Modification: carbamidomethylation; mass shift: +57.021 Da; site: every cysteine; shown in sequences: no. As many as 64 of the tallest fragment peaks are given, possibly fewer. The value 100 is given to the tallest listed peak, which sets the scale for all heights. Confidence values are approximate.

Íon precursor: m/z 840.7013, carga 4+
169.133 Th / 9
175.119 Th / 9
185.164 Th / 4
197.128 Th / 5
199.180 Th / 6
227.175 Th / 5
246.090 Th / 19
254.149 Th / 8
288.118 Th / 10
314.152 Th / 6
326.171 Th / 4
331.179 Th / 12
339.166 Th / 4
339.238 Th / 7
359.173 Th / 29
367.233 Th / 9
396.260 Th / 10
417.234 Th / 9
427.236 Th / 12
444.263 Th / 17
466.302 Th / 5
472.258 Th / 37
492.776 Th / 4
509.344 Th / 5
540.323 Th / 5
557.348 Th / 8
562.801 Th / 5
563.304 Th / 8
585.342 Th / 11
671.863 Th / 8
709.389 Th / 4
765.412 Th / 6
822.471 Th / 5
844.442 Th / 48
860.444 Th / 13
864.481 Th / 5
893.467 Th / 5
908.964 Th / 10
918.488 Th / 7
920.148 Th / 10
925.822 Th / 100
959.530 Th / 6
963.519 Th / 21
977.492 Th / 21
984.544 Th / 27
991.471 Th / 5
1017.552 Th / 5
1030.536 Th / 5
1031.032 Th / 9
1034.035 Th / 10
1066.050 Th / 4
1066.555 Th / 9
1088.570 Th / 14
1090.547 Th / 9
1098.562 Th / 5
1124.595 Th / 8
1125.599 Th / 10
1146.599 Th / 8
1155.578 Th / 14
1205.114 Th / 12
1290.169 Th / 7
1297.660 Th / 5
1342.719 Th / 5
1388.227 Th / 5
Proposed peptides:
1. GGMLLIPVGIVNELHEPPTFPTVDRPYLER: 0.99
Modified residues: none; Calculated monoisotopic mass: 3358.7748 Da; Precursor mass error: +0.4 ppm; Intensity explained: 65%; Backbone bonds with an ion: 15 of 29; Protein: Uncharacterized protein aq_1259 (aq_1259, O67300); Observed mass: 3358.776 Da
Labelled peaks:
ion	m/z
y24^3+	925.822
y14^2+	844.442
b5	472.258
b4	359.173
y16^2+	977.492
y25^3+	963.519
b3	246.090
a5	444.263
y19^2+	1155.578
y22^3+	860.444
a4	331.179
y20^2+	1205.114
b6	585.342
y15^2+	908.964
y17^2+	1034.035
IPVG internal	367.233
y1	175.119
PV-CO internal	169.133
y6^2+	417.234
a6	557.348
PVG internal	254.149
y22^2+	1290.169
LL-CO internal	199.180
PV internal	197.128
y23^3+	893.467
LL internal	227.175
PVGIV internal	466.302
y24^2+	1388.227
y8-NH3	1030.536
y18^2+	1098.562

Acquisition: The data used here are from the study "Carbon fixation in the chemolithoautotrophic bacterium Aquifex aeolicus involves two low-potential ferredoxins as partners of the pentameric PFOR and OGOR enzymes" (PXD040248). The material is from Aquifex aeolicus. Experimental condition: strain: VF5; material: cells; medium: SME mineral medium with thiosulfate under H2/CO2; time: late exponential phase; extract: total protein extract (5% SDS), S-Trap digestion. The proteins had been digested by trypsin. Fragment spectra were generated by HCD and measured on Q Exactive.